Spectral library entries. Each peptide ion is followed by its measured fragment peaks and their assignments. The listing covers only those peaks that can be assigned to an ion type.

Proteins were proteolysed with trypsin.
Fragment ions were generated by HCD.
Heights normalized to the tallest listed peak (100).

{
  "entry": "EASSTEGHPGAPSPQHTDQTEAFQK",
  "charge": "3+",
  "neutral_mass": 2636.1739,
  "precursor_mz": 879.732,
  "mz_array": [155.081,167.093,173.092,183.076,185.092,195.087,201.087,226.118,257.161,258.145,270.108,275.171,288.119,410.203,422.241,493.277,602.783,715.338,723.366,771.324,781.309,799.319,807.378,813.038,813.374,851.426,873.727,911.426,919.935,966.455,988.456,1006.426,1008.444,1016.976,1024.430,1067.501,1081.500,1108.478,1204.552,1208.525,1219.053,1433.635],
  "intensity_array": [29,18,45,18,12,18,26,35,28,42,17,23,12,21,24,31,18,30,11,35,40,52,35,17,32,12,95,19,100,19,17,13,12,17,24,35,11,17,20,19,12,16],
  "annotation": ["internal PG","internal GH-CO","a2","b2-H2O","internal PS","internal GH","b2","internal PQ","y2-H2O","y2-NH3","b3-H2O","y2","b3","internal PSPQ","y3","y4","y10++","y12++","y6","a8","b8-H2O","b8","y14++","y23+++","y23+++ iso1","y7","precursor-H2O+++","y17-NH3++","y17++","y8","y18++","b11-H2O","b20++","y19++","b11","y9","y20++","b22++","y10","b13","y23++","b15"]
}
Est. probability: 99%